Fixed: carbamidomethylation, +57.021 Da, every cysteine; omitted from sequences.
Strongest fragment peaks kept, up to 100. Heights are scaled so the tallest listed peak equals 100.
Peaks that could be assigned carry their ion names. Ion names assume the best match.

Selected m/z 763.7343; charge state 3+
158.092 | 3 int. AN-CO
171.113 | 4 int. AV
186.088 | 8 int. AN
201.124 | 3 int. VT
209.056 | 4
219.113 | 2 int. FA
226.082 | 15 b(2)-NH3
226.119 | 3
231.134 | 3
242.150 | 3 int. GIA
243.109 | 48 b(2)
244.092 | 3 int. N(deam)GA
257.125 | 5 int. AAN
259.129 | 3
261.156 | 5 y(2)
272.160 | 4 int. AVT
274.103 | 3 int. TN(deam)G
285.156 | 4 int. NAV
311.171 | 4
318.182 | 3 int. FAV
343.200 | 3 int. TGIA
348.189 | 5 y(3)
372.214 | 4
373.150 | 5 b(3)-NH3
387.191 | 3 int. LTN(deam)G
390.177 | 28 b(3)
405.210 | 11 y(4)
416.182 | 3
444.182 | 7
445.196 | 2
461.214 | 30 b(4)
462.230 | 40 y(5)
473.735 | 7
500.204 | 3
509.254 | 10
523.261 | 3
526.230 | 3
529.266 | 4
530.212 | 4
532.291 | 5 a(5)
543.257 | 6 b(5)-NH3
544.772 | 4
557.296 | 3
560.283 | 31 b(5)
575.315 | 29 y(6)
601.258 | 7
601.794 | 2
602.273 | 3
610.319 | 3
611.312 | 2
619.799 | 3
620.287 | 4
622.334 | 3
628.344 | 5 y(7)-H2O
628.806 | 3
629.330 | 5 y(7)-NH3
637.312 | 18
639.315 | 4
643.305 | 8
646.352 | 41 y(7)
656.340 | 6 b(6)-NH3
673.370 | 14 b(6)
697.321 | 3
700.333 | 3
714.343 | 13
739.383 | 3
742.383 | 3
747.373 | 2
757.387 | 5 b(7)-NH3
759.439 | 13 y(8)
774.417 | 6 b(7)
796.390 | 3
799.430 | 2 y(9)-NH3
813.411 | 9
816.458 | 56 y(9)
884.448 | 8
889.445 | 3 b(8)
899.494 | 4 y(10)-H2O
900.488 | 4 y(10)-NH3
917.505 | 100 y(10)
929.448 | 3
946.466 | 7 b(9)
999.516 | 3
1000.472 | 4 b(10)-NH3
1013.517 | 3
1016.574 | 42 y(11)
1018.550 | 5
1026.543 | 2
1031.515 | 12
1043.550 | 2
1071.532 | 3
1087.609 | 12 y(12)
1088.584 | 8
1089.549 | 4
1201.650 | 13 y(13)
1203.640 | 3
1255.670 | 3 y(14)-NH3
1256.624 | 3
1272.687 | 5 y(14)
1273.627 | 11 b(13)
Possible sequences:
  NQFAVLTN(deam)GAANAVTGIALGGSNK - 98%
Modified residues: deamidation on N8
Bonds covered: 21 of 23
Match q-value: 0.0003
Precursor neutral mass: 2288.181 Da
Order not fixed by the main ion series: N1-Q2, N23-K24

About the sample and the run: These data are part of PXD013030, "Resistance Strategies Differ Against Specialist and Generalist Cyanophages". Sample details: organism: Synechococcus; treatment: cyanophage infection. Digestion was done with trypsin. Instrument = Q Exactive; fragmentation = HCD.